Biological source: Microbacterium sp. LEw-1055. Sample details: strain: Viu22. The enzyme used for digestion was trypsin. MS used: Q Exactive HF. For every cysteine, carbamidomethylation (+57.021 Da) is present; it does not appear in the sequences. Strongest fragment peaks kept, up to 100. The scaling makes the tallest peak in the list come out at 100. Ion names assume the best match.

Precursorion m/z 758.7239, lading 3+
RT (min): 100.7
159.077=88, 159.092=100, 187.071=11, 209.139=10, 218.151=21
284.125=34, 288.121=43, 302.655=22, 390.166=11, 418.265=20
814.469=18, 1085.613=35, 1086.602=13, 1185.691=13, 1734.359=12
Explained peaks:
| m/z | ion |
|---|---|
| 159.077 | b2+ |
| 159.092 | immonium W |
| 187.071 | internal GE |
| 218.151 | y2+ |
| 284.125 | internal PDA |
| 288.121 | b3+ |
| 418.265 | y4+ |
| 814.469 | y8+ |
| 1085.613 | y11+ |
Potential peptides: {"TGEWFGFQHVGITPDAITVAK": 0.90}
PTMs: none
Calculated monoisotopic mass: 2273.1481 Da
Precursor mass error: +0.8 ppm
Backbone bonds with an ion: 6 of 20
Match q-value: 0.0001